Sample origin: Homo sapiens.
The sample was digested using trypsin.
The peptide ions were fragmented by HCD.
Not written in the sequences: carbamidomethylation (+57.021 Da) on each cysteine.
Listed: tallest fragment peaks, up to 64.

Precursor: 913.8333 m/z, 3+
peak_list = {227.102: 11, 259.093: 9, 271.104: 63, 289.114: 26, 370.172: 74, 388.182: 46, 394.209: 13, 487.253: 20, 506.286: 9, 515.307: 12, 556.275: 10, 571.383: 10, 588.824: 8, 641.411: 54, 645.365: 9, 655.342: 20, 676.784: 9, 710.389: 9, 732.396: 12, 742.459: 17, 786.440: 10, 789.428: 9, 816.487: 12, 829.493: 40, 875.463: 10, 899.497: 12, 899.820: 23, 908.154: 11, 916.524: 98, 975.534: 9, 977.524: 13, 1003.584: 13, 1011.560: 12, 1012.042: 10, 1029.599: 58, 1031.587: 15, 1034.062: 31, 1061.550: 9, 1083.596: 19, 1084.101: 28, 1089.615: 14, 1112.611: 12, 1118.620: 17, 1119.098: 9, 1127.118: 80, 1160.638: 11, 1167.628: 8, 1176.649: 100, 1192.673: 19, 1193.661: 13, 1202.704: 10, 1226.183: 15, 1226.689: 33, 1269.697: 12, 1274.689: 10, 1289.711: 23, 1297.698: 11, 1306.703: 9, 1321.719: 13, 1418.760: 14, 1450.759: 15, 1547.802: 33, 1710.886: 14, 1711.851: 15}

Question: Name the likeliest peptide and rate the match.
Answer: [+43.0058]-SASVVSVISRFLEEYLSSTPQRLK
Assignment confidence: 0.99
Could also be: none in contention

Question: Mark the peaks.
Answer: int(EE) 259.09, b3-H2O 271.10, b3 289.11, b4-H2O 370.17, b4 388.18, b5 487.25, b10-H2O++ 506.29, y9++ 515.31, b6-H2O 556.28, b11++ 588.82, y5 641.41, b12++ 645.37, b7-H2O 655.34, y6 742.46, b8 786.44, y7 829.49, y8-NH3 899.50, precursor-NH3+++ 908.15, y8 916.52, y16++ 977.52, b10-H2O 1011.56, y9 1029.60, y17++ 1034.06, y18++ 1083.60, y18++ 13C 1084.10, y19-NH3++ 1118.62, y19++ 1127.12, y20-H2O++ 1167.63, b11 1176.65, y10 1192.67, y21++ 1226.18, y21++ 13C 1226.69, y22++ 1269.70, b12 1289.71, y11 1321.72, b13 1418.76, y12 1450.76, b14 1547.80, b15 1710.89

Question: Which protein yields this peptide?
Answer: Dolichyl-diphosphooligosaccharide--protein glycosyltransferase subunit DAD1 (DAD1, P61803), residues 2 to 25.

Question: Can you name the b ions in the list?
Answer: b3, b4, b5, b8, b11, b12, b13, b14 and b15.